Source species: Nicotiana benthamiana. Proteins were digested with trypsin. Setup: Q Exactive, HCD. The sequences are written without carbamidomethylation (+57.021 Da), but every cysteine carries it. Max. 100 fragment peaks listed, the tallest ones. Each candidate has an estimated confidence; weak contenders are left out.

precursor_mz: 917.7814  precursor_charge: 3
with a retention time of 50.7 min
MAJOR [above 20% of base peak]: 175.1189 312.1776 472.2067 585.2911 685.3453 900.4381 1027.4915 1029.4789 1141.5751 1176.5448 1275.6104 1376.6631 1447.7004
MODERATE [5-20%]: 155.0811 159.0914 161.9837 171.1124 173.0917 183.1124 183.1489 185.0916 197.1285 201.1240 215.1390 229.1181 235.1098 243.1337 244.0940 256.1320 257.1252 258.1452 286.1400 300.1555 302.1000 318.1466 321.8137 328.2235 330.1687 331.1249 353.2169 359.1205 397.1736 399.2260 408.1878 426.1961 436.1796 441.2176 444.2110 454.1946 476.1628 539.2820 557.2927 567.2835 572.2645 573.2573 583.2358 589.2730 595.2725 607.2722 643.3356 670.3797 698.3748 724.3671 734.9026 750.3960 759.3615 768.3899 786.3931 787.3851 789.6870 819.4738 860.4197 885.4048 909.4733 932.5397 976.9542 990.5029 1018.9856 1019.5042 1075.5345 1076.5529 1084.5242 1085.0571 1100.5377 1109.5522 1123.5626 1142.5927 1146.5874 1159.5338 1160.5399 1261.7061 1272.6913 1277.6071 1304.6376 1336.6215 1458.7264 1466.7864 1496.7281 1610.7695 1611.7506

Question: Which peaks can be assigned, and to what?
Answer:
y1	175.12
y2	312.18
y3	441.22
y4	572.26
y5	685.35
y6	786.39
y7	900.44
y8	1029.48
y9	1176.54
y10	1275.61
y11	1376.66
y12	1447.70
y13	1610.77
y17^2	976.95
y18^2	1027.49
b2	171.11
b3	300.16
b5	472.21
b6	585.29
b7	698.37
b12	1141.58
b13	1304.64
y6-H2O	768.39
y9-NH3	1159.53
y18-NH3^2	1018.99
b5-H2O	454.19
b6-H2O	567.28
b12-H2O	1123.56
b15-H2O	1458.73
a5	444.21
a6	557.29
a7	670.38
int. AT-H2O	155.08
int. AT	173.09
int. TV-H2O	183.11
int. LT-H2O	197.13
int. TV	201.12
int. LT	215.14
int. DL	229.12
int. YA	235.11
int. EN	244.09
int. GDL	286.14
int. EGD	302.10
int. LLT	328.22
int. TGGD	331.12
int. GEGD	359.12
int. GDLL	399.23
y9-NH3+i	1160.54

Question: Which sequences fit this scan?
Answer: IGEGDLLTGGDLYATVFENTLMEHR, probability 0.99

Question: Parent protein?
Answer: V-type proton ATPase catalytic subunit A (LOC104219046, A0A1U7W155, Nicotiana sylvestris), residues 143 to 167; it is shared, with other genes numbering 1.

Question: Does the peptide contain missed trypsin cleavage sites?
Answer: No.